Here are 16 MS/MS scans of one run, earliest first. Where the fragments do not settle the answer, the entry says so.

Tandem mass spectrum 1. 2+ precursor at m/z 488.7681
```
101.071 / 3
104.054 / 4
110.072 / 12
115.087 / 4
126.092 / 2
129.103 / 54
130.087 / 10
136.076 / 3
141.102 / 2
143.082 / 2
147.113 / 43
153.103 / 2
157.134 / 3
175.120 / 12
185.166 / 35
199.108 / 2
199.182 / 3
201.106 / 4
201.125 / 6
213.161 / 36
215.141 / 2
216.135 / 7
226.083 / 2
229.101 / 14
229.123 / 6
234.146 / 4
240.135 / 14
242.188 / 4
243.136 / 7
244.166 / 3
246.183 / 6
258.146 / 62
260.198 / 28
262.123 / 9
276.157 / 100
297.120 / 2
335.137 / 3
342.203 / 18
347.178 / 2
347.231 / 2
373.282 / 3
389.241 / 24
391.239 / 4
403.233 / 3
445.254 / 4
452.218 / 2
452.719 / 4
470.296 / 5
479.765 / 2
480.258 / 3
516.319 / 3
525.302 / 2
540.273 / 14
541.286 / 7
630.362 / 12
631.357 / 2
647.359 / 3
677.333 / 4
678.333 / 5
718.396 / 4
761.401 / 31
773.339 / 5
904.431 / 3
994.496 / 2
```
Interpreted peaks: {"immonium M": 104.05, "y_1": 175.12, "b_2-NH3": 199.11, "b_2": 216.14, "b_3": 347.18, "y_3": 403.23, "y_7 2+": 445.25, "p-H2O 2+": 479.77, "p-NH3 2+": 480.26, "y_4": 516.32, "y_5": 630.36, "y_6": 761.40}
Putative peptide: SKMNIVER, probability 90%
Elemental formula: C40H73N13O13S; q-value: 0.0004; Order not shown by the fragments: V6-E7

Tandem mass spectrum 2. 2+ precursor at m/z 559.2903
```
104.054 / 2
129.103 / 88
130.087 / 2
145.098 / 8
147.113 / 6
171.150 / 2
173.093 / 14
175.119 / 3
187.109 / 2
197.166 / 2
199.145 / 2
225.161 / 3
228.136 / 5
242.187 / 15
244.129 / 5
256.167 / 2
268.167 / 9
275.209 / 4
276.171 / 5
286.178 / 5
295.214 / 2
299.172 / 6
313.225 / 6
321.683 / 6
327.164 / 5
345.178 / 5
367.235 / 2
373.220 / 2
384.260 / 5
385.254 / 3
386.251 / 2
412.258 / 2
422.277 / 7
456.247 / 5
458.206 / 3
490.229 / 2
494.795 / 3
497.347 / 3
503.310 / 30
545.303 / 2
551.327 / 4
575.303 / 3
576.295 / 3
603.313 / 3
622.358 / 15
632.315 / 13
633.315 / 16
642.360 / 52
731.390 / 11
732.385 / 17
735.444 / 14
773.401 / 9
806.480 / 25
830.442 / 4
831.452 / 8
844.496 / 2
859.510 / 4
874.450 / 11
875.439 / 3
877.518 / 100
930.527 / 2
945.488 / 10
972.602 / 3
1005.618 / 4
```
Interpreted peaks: {"immonium M": 104.05, "a_2": 145.10, "b_2": 173.09, "y_1": 175.12, "b_3": 244.13, "y_2": 276.17, "y_6 2+": 321.68, "b_4-H2O": 327.16, "b_4": 345.18, "y_3": 373.22, "b_5-H2O": 458.21, "y_5": 545.30, "y_6": 642.36, "y_7": 773.40, "y_8": 874.45, "y_9": 945.49}
Putative peptide: TAATMPTAPTR, probability 99%
Elemental formula: C46H80N14O16S; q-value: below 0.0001; Order not shown by the fragments: T1-A2, T7-A8
Probably co-isolated: LKAAIAEFKK (2+, m/z 559.85): y_1 147.11, b_2 242.19, y_2 275.21, b_3 313.23, b_4 384.26, y_3 422.28, b_5 497.35, y_5 622.36, y_6 735.44, y_7 806.48, b_8 844.50, y_8 877.52, y_9 1005.62

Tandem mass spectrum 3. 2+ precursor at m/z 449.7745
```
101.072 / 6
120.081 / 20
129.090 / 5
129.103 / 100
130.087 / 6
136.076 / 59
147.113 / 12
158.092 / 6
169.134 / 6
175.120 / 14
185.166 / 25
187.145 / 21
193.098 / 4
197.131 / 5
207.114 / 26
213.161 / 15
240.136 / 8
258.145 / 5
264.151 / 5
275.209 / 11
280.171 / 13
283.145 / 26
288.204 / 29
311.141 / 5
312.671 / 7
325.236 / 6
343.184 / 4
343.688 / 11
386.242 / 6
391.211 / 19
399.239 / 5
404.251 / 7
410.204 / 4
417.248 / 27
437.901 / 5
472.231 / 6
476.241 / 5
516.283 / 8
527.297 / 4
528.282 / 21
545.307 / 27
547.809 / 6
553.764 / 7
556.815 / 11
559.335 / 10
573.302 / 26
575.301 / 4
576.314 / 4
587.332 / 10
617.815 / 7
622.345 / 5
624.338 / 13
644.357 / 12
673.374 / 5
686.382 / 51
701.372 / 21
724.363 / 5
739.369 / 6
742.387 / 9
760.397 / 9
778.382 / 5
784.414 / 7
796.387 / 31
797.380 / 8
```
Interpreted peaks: {"y_1-H2O": 129.10, "y_1-NH3": 130.09, "y_1": 147.11, "a_2": 185.17, "b_2": 213.16, "y_3-NH3": 258.15, "y_6": 516.28, "y_7": 573.30, "y_8": 686.38}
Putative peptide: VLIGPSGAGK, probability 90%
Elemental formula: C40H71N11O12; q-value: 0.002; Order not shown by the fragments: V1-L2, P5-G9

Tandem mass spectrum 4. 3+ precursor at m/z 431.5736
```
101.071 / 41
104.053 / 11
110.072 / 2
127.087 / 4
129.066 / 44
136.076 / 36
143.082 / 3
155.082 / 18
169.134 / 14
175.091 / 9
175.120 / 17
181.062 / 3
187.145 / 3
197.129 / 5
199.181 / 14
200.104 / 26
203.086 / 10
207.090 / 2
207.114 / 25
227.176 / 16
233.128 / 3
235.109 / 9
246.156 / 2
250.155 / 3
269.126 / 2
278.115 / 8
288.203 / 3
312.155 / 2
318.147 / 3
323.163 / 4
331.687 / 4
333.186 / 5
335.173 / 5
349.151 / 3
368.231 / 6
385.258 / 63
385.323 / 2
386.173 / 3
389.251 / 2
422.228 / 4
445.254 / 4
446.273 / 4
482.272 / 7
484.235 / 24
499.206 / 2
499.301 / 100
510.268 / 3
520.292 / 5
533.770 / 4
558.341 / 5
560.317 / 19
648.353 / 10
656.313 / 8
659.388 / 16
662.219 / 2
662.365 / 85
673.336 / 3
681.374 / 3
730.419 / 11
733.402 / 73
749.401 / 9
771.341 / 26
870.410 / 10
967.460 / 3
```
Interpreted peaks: {"immonium H": 110.07, "y_1": 175.12, "a_2": 199.18, "b_2": 227.18, "y_2": 246.16, "y_7 2+": 386.17, "y_9 2+": 484.24, "y_10 2+": 533.77, "y_6": 656.31, "y_7": 771.34, "y_8": 870.41, "y_9": 967.46}
Putative peptide: ILVPVDGSEHAR, probability 90%
Elemental formula: C56H93N17O18; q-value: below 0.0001; Order not shown by the fragments: G7-H10

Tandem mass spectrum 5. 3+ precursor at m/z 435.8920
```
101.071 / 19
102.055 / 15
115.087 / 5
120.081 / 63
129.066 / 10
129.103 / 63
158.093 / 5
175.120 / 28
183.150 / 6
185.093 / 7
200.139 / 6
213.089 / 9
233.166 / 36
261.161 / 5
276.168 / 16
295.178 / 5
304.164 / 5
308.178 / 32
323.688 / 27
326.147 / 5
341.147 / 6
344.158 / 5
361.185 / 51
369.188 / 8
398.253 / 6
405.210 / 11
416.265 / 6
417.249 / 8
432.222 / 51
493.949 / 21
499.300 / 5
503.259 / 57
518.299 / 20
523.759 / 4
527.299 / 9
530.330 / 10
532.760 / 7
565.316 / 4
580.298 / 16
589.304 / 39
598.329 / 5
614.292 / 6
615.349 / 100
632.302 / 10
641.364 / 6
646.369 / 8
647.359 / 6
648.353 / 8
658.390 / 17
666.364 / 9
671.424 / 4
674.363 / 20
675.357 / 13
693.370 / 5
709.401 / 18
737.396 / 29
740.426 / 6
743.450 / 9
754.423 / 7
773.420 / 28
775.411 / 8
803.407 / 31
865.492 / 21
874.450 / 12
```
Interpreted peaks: {"a_2": 101.07, "immonium E": 102.06, "immonium F": 120.08, "b_2": 129.07, "y_1-NH3": 158.09, "y_1": 175.12, "y_2": 304.16, "y_3-NH3": 344.16, "y_3": 361.19, "b_4": 398.25, "y_4": 432.22, "a_5": 499.30, "y_5": 503.26, "y_9-H2O 2+": 523.76, "b_5": 527.30, "y_9 2+": 532.76, "y_10-H2O 2+": 580.30, "y_10 2+": 589.30, "y_6-H2O": 614.29, "y_6": 632.30, "a_6": 646.37, "b_6": 674.36, "a_7": 775.41, "b_7": 803.41, "b_8": 874.45}
Putative peptide: GALREFEAAGER, probability 99%
Elemental formula: C55H88N18O19; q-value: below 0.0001; Order not shown by the fragments: G1-A2

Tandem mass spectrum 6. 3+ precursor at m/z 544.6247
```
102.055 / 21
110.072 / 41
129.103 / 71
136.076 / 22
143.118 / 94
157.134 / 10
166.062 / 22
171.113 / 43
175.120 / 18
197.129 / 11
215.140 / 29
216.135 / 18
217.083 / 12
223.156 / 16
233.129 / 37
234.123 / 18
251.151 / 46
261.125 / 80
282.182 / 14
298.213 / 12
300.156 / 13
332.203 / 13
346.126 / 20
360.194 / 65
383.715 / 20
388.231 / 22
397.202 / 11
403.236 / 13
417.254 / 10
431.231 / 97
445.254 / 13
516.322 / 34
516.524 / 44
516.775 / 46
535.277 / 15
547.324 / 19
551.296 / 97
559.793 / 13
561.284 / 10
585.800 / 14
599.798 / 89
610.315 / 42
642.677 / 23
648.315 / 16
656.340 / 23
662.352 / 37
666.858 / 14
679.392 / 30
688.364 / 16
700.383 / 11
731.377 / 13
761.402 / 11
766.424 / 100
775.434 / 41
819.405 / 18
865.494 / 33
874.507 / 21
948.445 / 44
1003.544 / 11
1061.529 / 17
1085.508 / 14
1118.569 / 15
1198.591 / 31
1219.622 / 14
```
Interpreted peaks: {"immonium E": 102.06, "y_1-H2O": 129.10, "a_2": 143.12, "b_2": 171.11, "y_2-H2O": 216.14, "b_3": 300.16, "TDE internal": 346.13, "y_5": 547.32, "y_10 2+": 559.79, "y_11 2+": 610.32, "y_6": 662.35, "y_12 2+": 666.86, "y_13 2+": 731.38, "y_7": 775.43, "y_8": 874.51, "y_9": 1003.54, "y_10": 1118.57, "y_11": 1219.62}
Putative peptide: GLEITDEVIDGKQSK, probability 99%
Elemental formula: C69H118N18O27; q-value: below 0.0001; Order not shown by the fragments: G1-L2, G11-K15
Probably co-isolated: LHEALRADYEIVSKYNVR (4+, m/z 544.80): y_1 175.12, b_2 251.15, y_3 388.23, y_4 551.30, y_5 679.39, y_6 766.42, y_7 865.49, b_10 1198.59

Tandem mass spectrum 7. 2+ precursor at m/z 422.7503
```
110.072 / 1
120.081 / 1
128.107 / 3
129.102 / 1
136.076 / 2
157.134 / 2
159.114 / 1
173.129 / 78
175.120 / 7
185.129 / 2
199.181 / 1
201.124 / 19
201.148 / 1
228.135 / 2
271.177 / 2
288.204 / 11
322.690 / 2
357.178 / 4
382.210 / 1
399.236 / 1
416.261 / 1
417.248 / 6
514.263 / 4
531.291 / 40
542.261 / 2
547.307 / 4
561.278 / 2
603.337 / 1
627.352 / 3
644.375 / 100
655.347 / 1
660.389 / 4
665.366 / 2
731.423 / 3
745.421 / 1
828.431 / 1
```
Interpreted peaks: {"a_2": 173.13, "y_1": 175.12, "b_2": 201.12, "IN internal": 228.14, "y_2-NH3": 271.18, "y_2": 288.20, "y_5 2+": 322.69, "INE internal": 357.18, "y_3-H2O": 399.24, "y_3": 417.25, "y_4-NH3": 514.26, "y_4": 531.29, "y_5-NH3": 627.35, "y_5": 644.38}
Putative peptide: SIINELR, probability 99%
Elemental formula: C36H65N11O12; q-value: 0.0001; Order not shown by the fragments: S1-I2
Probably co-isolated: IAIMLQR (2+, m/z 422.76): b_2 185.13, y_3 416.26, y_4 547.31, y_5 660.39, y_6 731.42

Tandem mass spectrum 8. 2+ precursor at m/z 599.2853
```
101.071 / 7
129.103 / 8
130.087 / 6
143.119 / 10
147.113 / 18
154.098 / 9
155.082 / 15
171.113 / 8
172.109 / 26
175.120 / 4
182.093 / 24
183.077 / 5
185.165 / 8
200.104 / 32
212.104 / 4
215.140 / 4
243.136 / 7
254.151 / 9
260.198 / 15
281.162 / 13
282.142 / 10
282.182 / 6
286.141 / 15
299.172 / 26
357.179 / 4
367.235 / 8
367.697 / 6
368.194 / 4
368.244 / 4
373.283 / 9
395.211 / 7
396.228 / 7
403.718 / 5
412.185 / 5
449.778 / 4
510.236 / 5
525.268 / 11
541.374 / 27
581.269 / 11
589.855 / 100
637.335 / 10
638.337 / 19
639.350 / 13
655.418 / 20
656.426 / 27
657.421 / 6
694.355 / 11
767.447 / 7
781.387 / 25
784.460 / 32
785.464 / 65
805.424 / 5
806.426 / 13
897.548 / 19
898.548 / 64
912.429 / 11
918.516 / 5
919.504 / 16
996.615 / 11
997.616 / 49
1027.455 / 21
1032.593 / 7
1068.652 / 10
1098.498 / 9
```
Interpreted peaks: {"a_2": 143.12, "b_2": 171.11, "y_1": 175.12, "b_3": 286.14, "y_3": 395.21, "y_4": 510.24, "y_5": 581.27, "y_6": 694.36, "y_7": 781.39, "y_8": 912.43, "y_9": 1027.46, "y_10": 1098.50}
Putative peptide: VADMSLADYGR, probability 90%
Elemental formula: C50H80N14O18S; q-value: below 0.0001; Order not shown by the fragments: Y9-G10
Probably co-isolated: QAVIENPALLK (2+, m/z 598.36): y_1 147.11, b_2 200.10, y_2 260.20, b_3 299.17, y_3 373.28, y_5 541.37, y_6 655.42, y_7 784.46, y_8 897.55, y_9 996.62

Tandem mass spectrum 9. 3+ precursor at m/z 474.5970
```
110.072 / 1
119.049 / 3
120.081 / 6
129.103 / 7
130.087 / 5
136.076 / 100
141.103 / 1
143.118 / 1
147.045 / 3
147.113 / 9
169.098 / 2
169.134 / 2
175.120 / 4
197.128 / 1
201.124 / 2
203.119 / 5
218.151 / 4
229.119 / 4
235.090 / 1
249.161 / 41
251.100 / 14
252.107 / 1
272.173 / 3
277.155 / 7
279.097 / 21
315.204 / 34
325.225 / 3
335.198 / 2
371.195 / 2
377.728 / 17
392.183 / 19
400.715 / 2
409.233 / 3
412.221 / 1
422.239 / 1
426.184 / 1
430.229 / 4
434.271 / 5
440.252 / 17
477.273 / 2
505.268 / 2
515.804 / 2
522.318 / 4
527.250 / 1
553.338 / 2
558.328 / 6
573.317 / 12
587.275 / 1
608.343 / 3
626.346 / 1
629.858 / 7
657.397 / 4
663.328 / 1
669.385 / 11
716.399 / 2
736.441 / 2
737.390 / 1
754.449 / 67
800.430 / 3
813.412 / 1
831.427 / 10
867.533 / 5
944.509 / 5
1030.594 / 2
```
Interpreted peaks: {"y_1-H2O": 129.10, "y_1-NH3": 130.09, "immonium Y": 136.08, "PA-CO internal": 141.10, "y_1": 147.11, "PA internal": 169.10, "PV-CO internal": 169.13, "PV internal": 197.13, "y_2-NH3": 201.12, "y_2": 218.15, "LD internal": 229.12, "a_2": 249.16, "b_2": 277.16, "DY internal": 279.10, "y_3": 315.20, "PVK internal": 325.23, "y_7 2+": 377.73, "b_3": 392.18, "y_4-H2O": 412.22, "y_4": 430.23, "y_8 2+": 434.27, "PVKD internal": 440.25, "LDYL internal": 505.27, "y_9 2+": 515.80, "y_5": 558.33, "y_10 2+": 573.32, "PVKDPA internal": 608.34, "y_11 2+": 629.86, "y_6": 657.40, "y_7-H2O": 736.44, "y_7": 754.45, "y_8": 867.53, "y_9": 1030.59}
Putative peptide: YLDYLPVKDPAK, probability 99%
Elemental formula: C68H104N14O19; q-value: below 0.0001; Order not shown by the fragments: none

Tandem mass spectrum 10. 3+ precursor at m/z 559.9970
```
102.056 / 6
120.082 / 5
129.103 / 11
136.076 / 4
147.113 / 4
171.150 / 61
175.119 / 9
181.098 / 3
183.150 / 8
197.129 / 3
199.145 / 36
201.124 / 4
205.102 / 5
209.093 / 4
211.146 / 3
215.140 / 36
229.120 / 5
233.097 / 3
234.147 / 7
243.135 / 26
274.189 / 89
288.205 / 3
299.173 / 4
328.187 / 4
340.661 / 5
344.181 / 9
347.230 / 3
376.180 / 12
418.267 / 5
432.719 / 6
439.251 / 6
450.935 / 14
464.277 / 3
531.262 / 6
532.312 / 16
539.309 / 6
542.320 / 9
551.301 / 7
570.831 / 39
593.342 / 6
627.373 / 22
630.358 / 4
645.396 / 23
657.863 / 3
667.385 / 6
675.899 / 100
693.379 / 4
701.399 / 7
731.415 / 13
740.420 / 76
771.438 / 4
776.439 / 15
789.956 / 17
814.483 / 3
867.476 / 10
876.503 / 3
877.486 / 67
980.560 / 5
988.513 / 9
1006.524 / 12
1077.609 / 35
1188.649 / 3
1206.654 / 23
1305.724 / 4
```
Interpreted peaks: {"immonium E": 102.06, "a_2": 171.15, "y_1": 175.12, "PL-CO internal": 183.15, "PV internal": 197.13, "b_2": 199.15, "VE-CO internal": 201.12, "PL internal": 211.15, "VE internal": 229.12, "y_2": 274.19, "b_3": 328.19, "y_13 3+": 450.94, "y_8 2+": 464.28, "y_10 2+": 542.32, "y_11 2+": 570.83, "y_12 2+": 627.37, "y_13-NH3 2+": 667.39, "y_13 2+": 675.90, "y_14-H2O 2+": 731.42, "y_14 2+": 740.42, "y_7": 771.44, "y_15 2+": 789.96}
Putative peptide: VVEPLGGVRPVSVDVR, probability 99%
Elemental formula: C74H128N22O22; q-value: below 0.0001; Order not shown by the fragments: G7-V8, P10-D14
Probably co-isolated: LETMINAISK (2+, m/z 560.31): y_1 147.11, y_2 234.15, b_2 243.14, b_3 344.18, y_3 347.23, y_4 418.27, y_5 532.31, y_6 645.40, y_7 776.44, y_8 877.49, y_9 1006.52

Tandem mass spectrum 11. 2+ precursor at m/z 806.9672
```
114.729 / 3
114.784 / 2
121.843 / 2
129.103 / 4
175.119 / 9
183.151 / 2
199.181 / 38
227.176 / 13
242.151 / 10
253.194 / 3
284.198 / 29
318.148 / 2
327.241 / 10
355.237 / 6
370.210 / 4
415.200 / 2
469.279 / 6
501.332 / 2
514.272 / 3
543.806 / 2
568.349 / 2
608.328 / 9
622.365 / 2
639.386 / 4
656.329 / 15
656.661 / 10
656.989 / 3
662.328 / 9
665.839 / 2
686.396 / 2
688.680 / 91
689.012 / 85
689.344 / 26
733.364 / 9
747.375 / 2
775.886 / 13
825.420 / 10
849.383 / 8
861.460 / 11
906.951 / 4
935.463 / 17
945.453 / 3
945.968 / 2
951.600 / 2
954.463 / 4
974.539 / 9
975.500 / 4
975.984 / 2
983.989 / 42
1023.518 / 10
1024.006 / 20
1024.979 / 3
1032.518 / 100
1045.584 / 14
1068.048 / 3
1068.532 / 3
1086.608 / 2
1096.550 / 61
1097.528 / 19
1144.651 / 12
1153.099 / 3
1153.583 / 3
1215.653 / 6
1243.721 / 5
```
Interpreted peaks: {"y_1": 175.12, "b_3": 242.15, "b_4": 370.21, "b_5": 469.28, "b_6": 568.35, "y_12 2+": 622.37, "b_7": 639.39, "y_6": 662.33, "y_13 2+": 686.40, "y_7": 733.36, "y_8": 861.46, "b_10": 951.60, "y_9": 974.54, "y_10": 1045.58, "y_11": 1144.65, "y_12": 1243.72}
Putative peptide: GALQVVAIKAPGFGER, probability 90%
Elemental formula: C73H121N21O20; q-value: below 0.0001; Order not shown by the fragments: G1-L3, P11-E15
Probably co-isolated: LIGAPPGYVGYDEGGQLTEAVRR (3+, m/z 806.76): b_2 227.18, b_3 284.20, b_4 355.24, y_10 1086.61, y_11 1215.65

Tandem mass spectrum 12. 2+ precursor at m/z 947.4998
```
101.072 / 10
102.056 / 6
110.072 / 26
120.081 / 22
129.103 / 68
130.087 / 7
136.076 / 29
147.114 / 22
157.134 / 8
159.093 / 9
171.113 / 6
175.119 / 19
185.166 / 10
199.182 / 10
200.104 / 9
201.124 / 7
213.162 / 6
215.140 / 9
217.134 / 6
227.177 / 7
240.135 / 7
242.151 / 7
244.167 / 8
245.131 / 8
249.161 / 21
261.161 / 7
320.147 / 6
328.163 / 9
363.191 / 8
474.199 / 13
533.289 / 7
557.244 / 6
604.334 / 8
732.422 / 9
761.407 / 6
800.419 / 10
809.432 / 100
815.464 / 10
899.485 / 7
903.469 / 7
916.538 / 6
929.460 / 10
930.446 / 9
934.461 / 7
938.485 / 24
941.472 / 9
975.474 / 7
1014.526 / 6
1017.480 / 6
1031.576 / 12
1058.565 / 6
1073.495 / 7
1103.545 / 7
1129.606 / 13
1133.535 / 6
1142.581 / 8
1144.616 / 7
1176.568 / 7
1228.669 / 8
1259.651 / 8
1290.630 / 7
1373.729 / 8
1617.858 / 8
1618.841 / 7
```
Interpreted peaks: {"immonium E": 102.06, "immonium F": 120.08, "y_1-H2O": 129.10, "y_1-NH3": 130.09, "immonium Y": 136.08, "y_1": 147.11, "GI internal": 171.11, "IS internal": 201.12, "PF-CO internal": 217.13, "AGI internal": 242.15, "PF internal": 245.13, "a_2": 249.16, "y_3": 363.19, "PFND internal": 474.20, "y_5": 533.29, "y_6": 604.33, "y_7": 732.42, "y_15-H2O 2+": 800.42, "y_15 2+": 809.43, "y_9": 916.54, "p-H2O 2+": 938.49, "y_10": 1031.58, "y_13": 1373.73, "y_15": 1617.86, "b_15": 1618.84}
Putative peptide: YIPFNDIDALKAGISEK, probability 90%
Elemental formula: C87H136N20O27; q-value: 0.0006; Order not shown by the fragments: Y1-I2, P3-F4, N5-I7, A9-L10, G13-I14

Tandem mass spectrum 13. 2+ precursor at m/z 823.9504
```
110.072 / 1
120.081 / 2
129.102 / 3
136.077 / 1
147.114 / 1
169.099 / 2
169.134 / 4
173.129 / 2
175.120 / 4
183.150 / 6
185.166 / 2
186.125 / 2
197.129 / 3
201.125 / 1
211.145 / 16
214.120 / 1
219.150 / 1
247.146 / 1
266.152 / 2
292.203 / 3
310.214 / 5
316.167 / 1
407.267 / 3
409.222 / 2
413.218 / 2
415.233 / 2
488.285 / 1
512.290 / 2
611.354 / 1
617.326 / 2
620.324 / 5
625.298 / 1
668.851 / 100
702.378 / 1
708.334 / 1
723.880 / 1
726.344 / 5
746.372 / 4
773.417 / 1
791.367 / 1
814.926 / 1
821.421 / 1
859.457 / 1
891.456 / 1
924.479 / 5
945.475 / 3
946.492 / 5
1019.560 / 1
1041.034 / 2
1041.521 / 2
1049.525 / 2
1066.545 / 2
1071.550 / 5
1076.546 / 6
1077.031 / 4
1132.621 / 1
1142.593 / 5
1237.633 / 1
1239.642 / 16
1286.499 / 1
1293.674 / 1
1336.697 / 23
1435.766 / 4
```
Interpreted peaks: {"immonium F": 120.08, "immonium Y": 136.08, "PA internal": 169.10, "PV-CO internal": 169.13, "VT-CO internal": 173.13, "y_1": 175.12, "a_2": 183.15, "PV internal": 197.13, "VT internal": 201.13, "b_2": 211.15, "FV-CO internal": 219.15, "FV internal": 247.15, "PPA internal": 266.15, "b_3-H2O": 292.20, "b_3": 310.21, "PAF internal": 316.17, "b_4": 407.27, "y_3": 409.22, "PPAF internal": 413.22, "PAFV internal": 415.23, "PPAFV internal": 512.29, "PPAFVV internal": 611.35, "y_11 2+": 620.32, "y_5": 625.30, "y_12 2+": 668.85, "y_6-H2O": 708.33, "y_6": 726.34, "y_8": 924.48, "y_9": 1071.55, "y_10": 1142.59, "y_11": 1239.64, "y_12": 1336.70, "y_13": 1435.77}
Putative peptide: LPVPPAFVVTSEAYR as its M+1 isotope, probability 90%
Elemental formula: C78H120N18O21; Order not shown by the fragments: L1-P2, S11-E12, A13-Y14
Probably co-isolated: LVDDGAHILDIGAESSRPYAAPVSLEEELAR (4+, m/z 824.17): y_4 488.29, y_5 617.33, y_6 746.37, b_8 821.42, y_7 859.46, y_8 946.49, b_10 1049.53

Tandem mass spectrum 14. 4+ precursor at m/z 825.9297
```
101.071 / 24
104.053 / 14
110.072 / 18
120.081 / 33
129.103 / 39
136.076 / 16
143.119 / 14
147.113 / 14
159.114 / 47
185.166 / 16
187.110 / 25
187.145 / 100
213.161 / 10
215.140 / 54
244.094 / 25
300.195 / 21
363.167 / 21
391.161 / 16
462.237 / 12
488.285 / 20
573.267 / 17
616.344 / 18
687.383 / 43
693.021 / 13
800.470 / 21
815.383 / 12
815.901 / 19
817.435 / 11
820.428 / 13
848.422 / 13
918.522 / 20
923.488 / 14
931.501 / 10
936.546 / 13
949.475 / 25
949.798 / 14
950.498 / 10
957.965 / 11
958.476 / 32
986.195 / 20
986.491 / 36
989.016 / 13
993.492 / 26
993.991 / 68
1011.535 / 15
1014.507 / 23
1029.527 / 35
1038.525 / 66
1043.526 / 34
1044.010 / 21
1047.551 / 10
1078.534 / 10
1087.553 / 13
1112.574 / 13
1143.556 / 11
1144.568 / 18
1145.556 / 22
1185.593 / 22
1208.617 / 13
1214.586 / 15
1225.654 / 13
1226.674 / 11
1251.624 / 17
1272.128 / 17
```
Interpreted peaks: {"immonium Q": 101.07, "immonium M": 104.05, "immonium H": 110.07, "immonium F": 120.08, "y_1-H2O": 129.10, "immonium Y": 136.08, "y_1": 147.11, "a_2": 187.15, "b_2": 215.14, "DGA internal": 244.09, "y_5": 488.29, "y_6": 616.34, "y_7": 687.38, "y_8": 800.47, "y_9": 931.50, "b_9": 1011.54, "y_28 3+": 1029.53, "y_19 2+": 1038.53, "b_10": 1112.57, "y_21 2+": 1145.56, "b_21 2+": 1185.59, "b_11-NH3": 1208.62, "b_11": 1225.65}
Putative peptide: TLLQGFVHDTIPEYIRDGAQDMLAQGGVQK, probability 90%
Elemental formula: C145H230N40O46S; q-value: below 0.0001; Order not shown by the fragments: T1-L2, L3-D9, P12-D21, G26-Q29

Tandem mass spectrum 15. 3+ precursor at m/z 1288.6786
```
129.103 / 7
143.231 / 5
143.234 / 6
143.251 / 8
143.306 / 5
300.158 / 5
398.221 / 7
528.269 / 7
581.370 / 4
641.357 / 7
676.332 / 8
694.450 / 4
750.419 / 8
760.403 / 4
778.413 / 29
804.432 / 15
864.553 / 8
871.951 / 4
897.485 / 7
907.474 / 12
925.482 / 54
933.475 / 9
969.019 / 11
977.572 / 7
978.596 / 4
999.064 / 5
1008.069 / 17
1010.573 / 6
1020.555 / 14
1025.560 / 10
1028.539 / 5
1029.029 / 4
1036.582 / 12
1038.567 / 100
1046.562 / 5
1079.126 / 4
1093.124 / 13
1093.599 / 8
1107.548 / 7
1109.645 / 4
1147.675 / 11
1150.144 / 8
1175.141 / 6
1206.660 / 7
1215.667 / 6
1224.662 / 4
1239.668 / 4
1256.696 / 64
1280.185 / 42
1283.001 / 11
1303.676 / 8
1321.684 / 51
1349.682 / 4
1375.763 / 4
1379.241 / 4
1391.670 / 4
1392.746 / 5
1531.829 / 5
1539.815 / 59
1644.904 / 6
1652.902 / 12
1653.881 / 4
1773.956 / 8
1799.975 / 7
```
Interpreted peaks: {"a_2": 129.10, "b_17 2+": 871.95, "b_18 2+": 907.47, "b_20 2+": 1028.54, "y_12": 1107.55, "y_26-H2O 2+": 1280.19, "p-NH3 3+": 1283.00, "y_14": 1349.68, "b_26 2+": 1379.24, "y_30-H2O 2+": 1539.82}
Putative peptide: VGHMGSAKEYQVLGTLAAIELAFKELGYNAEGGVAAAK, probability 60%
Probably co-isolated: EVALDLHFIPADPLLEKLGINME (2+, m/z 1289.19): b_3 300.16, b_5 528.27, b_6 641.36, b_7 778.41, y_7 804.43, b_8 925.48, y_8 933.48, b_9 1038.57, y_9 1046.56, b_11 1206.66, y_11 1256.70, b_12 1321.68, b_14 1531.83, b_15 1644.90, y_15 1652.90, b_16 1773.96, y_16 1799.98

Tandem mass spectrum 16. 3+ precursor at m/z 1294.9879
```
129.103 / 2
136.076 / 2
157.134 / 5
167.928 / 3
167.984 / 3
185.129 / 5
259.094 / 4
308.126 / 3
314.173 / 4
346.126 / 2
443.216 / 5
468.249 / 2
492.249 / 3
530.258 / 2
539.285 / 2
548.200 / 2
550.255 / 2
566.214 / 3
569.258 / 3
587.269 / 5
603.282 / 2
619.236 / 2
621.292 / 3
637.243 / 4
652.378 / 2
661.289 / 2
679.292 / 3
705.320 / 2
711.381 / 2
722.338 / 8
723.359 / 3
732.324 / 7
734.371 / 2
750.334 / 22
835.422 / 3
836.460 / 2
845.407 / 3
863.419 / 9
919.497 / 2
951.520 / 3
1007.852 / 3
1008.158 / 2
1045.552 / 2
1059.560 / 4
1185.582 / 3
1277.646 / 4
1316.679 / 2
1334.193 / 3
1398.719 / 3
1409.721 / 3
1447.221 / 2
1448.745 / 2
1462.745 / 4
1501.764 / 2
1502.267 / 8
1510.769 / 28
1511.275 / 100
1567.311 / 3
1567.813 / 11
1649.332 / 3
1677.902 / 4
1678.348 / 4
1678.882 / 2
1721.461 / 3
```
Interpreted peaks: {"y_1-H2O": 129.10, "immonium Y": 136.08, "a_2": 157.13, "b_2": 185.13, "SGY internal": 308.13, "b_3": 314.17, "EES internal": 346.13, "b_4": 443.22, "PGAEI internal": 468.25, "PGAEIA internal": 539.29, "b_6-H2O": 569.26, "b_6": 587.27, "y_7": 711.38, "a_7": 722.34, "b_7-H2O": 732.32, "b_7": 750.33, "a_8": 835.42, "b_8-H2O": 845.41, "b_8": 863.42, "y_10": 1059.56, "y_29-H2O 2+": 1501.76, "y_29 2+": 1510.77, "y_30 2+": 1567.31, "b_16-H2O": 1567.81}
Putative peptide: AIEESGYIPGAEIALAIDAAASEFYRDGKYHLAGEGK, probability 60%

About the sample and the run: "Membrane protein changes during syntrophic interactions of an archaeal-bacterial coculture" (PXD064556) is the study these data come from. The study's record names Nitratidesulfovibrio vulgaris str. Hildenborough and Methanococcus maripaludis S2. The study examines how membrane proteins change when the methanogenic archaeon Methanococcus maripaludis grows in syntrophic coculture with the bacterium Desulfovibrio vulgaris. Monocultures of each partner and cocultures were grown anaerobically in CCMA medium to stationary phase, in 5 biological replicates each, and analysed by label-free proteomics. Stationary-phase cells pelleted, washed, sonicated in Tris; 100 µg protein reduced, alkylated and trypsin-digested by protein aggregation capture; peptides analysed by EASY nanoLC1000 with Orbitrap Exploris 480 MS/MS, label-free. Conditions of this sample: material: whole cells; medium: CCMA medium, anaerobic, 37 °C; time: stationary phase. Digestion of the proteins employed trypsin. Spectra from Orbitrap Exploris 480, fragmentation method HCD.